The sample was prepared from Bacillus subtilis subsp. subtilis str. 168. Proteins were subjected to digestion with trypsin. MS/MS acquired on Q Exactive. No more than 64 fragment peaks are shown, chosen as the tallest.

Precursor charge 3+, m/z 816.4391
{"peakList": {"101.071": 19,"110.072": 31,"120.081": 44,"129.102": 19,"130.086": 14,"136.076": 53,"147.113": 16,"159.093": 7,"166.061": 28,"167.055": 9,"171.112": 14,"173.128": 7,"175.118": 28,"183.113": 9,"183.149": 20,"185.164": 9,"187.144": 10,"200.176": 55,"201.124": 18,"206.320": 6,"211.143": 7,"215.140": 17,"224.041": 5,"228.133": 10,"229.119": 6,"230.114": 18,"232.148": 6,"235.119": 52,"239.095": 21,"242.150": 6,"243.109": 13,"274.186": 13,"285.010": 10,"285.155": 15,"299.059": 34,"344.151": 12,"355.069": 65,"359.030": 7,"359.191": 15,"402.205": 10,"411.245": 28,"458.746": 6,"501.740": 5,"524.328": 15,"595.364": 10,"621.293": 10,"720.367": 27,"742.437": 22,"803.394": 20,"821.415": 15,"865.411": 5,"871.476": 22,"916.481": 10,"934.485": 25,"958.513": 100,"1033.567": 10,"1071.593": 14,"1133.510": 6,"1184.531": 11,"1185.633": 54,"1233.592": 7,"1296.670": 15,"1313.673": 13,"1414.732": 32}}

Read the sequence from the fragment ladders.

With a charge of 3+, the precursor at m/z 816.4391 amounts to 2446.295 Da as a neutral molecule.

y ladder, starting at 19.018 for water plus a proton, read from the C-terminus:
y1 175.118: +156.100 = R
y2 274.186: +99.068 = V
y3 411.245: +137.059 = H
y4 524.328: +113.083 = L/I
y5 595.364: +71.036 = A
y6 742.437: +147.073 = F
y7 871.476: +129.039 = E
y8 958.513: +87.037 = S
y9 1071.593: +113.080 = L/I
y10 1185.633: +114.040 = N
y11 1313.673: +128.040 = Q
y12 1414.732: +101.059 = T
Last y -> MH+ (whole peptide): 1032.57 = a stretch that the mass alone does not identify

Beginning at a proton (1.007), read the b ions from the N-terminus:
b2 235.119: +234.112 = a gap consistent with A + Y, or F + S, or H + P
b? 621.293: +386.174 = a stretch that the mass alone does not identify
b? 720.367: +99.074 = V
b? 821.415: +101.048 = T
b? 934.485: +113.070 = L/I
b? 1033.567: +99.082 = V

Reading, N- to C-terminus: <gap 234.112><gap 386.174>VTLVTQNLSEFALHVR (unresolved stretches are given as masses). L is written for L/I.

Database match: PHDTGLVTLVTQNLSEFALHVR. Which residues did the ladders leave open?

- PH: calculated 234.112, observed 234.112
- DTGL: calculated 386.180, observed 386.174
Total: 2446.297 Da calculated, 2446.295 Da from the precursor.

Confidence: 99%
Assignments:
101.071 imm. Q
110.072 imm. H
120.081 imm. F
171.112 int(GL)
173.128 int(VT-28)
175.118 y1
183.113 int(VT-18)
187.144 int(TL-28)
201.124 int(VT)
215.140 int(TL)
228.133 int(NL)
230.114 int(TQ)
235.119 b2
243.109 int(QN)
274.186 y2
402.205 b8-18(2+)
411.245 y3
458.746 b9-18(2+)
524.328 y4
595.364 y5
621.293 b6
720.367 b7
742.437 y6
803.394 b8-18
821.415 b8
871.476 y7
916.481 b9-18
934.485 b9
958.513 y8
1033.567 b10
1071.593 y9
1185.633 y10
1296.670 y11-17
1313.673 y11
1414.732 y12